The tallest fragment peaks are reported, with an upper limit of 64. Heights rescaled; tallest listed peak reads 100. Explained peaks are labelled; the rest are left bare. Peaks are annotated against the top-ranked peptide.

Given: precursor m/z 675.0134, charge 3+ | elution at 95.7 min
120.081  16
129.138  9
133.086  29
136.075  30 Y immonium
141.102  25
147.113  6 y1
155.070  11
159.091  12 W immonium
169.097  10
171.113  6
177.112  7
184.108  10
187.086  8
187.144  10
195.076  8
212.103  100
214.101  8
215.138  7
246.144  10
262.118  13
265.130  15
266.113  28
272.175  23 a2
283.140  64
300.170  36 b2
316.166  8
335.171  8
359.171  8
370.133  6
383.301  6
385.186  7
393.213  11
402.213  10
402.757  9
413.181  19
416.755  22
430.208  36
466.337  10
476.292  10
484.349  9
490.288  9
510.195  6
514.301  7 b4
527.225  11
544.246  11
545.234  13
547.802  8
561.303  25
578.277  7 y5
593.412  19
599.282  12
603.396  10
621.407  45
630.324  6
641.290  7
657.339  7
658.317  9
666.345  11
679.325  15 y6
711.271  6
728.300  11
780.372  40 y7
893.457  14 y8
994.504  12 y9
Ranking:
1) LWITPGPTYTITTDQTSK: 90%
Elemental formula: C92H143N21O30 | Theoretical neutral mass: 2022.0310 Da | Mass error: -6.2 ppm | Matched intensity: 20% | Bond coverage: 8 of 17 | Neutral mass: 2022.018 Da | Order taken from the database: L1-W2, I3-T4, P5-Y9, D14-S17

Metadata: The sample originates from Marchantia polymorpha. Protease: trypsin. Mass spectrometer: Orbitrap Exploris 480. Fragmentation method: HCD.